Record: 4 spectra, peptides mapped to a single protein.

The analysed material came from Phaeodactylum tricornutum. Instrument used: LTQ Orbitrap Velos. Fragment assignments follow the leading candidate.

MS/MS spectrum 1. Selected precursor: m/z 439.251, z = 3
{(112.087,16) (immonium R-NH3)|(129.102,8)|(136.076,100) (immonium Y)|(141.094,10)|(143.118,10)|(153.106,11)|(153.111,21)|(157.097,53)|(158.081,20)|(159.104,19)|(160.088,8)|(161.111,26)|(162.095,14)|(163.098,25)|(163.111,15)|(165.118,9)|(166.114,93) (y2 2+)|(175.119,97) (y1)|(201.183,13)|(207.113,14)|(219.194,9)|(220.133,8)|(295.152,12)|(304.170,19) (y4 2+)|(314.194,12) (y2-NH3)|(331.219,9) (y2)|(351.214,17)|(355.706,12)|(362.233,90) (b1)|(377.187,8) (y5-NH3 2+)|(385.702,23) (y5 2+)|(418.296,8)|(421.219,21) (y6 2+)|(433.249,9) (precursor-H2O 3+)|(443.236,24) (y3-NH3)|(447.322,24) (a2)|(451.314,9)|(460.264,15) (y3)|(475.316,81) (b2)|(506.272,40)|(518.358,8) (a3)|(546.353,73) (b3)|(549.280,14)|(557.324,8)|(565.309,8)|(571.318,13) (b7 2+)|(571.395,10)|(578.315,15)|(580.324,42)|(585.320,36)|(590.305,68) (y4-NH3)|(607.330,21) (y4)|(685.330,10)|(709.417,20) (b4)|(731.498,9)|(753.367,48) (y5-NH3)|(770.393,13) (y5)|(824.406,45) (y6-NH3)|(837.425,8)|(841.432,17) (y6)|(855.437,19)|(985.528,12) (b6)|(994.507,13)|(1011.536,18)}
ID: (+304.21)-GIAYFERR
Confidence: near certain, 99%

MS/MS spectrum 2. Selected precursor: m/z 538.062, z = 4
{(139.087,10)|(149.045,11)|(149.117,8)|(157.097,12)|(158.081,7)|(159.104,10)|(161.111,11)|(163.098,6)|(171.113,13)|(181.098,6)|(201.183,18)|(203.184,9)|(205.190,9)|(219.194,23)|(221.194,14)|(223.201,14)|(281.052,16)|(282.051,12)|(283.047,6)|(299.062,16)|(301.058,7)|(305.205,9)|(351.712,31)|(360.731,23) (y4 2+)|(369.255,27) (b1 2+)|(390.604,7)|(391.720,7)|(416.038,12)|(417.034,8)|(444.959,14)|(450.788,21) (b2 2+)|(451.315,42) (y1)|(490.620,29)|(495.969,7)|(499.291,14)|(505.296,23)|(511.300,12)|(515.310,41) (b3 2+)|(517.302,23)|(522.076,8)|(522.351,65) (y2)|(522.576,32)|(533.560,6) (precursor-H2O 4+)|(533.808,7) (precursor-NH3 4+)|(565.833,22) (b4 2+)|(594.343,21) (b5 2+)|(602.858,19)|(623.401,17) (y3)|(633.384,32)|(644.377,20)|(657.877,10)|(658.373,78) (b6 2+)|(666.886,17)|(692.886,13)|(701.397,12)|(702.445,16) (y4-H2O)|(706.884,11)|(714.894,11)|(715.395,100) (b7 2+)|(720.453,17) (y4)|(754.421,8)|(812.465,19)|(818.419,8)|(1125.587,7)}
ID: (+304.21)-K(+304.21)YETGQNPTAK(+304.21)
Confidence: near certain, 99%

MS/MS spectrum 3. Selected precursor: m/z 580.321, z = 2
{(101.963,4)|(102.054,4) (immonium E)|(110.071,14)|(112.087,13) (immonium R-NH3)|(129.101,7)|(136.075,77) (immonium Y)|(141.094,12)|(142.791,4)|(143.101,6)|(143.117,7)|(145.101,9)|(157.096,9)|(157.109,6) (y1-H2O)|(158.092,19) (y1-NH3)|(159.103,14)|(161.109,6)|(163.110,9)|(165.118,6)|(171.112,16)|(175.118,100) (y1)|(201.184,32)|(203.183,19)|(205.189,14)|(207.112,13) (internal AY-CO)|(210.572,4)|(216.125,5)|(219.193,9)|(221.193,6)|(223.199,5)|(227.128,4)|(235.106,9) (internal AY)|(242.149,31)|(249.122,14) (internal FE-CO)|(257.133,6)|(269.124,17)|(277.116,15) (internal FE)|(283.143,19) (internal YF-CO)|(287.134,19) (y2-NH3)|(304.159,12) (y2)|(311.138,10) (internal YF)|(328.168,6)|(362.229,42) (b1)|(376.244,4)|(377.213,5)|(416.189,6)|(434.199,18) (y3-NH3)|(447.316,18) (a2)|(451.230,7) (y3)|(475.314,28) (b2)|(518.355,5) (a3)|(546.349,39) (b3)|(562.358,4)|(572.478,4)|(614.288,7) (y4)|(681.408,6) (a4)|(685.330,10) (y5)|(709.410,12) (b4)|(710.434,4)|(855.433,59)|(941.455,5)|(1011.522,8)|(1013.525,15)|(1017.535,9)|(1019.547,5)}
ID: (+304.21)-GIAYFER
Confidence: near certain, 99%

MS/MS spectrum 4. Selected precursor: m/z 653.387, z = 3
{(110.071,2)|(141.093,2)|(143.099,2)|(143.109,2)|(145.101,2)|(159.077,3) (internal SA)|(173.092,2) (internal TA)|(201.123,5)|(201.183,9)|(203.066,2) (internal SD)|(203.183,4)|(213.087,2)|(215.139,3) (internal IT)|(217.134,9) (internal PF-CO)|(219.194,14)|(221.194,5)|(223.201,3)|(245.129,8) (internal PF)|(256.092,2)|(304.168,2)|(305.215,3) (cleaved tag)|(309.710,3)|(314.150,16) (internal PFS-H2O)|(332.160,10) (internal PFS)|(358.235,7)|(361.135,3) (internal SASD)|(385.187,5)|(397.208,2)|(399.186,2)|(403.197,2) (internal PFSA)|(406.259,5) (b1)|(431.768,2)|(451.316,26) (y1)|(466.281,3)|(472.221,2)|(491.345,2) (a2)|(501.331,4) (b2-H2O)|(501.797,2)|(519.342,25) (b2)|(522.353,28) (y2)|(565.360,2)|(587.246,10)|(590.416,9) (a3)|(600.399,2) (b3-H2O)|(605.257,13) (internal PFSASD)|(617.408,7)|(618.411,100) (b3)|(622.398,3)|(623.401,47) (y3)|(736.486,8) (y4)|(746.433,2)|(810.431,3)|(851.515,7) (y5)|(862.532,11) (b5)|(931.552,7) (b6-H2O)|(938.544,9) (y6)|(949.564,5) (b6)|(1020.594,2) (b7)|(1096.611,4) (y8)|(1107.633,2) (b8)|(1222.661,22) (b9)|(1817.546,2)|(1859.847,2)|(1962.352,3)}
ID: (+304.21)-TLVPFSASDITAK(+304.21)
Confidence: near certain, 99%

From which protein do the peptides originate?
ATP synthase gamma chain, chloroplastic (ATPC, Q41075).

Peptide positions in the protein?
GIAYFER (179-185), GIAYFERR (179-186), KYETGQNPTAK (193-203), TLVPFSASDITAK (243-255).

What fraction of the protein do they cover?
covered=32; length=370 residues; coverage=9%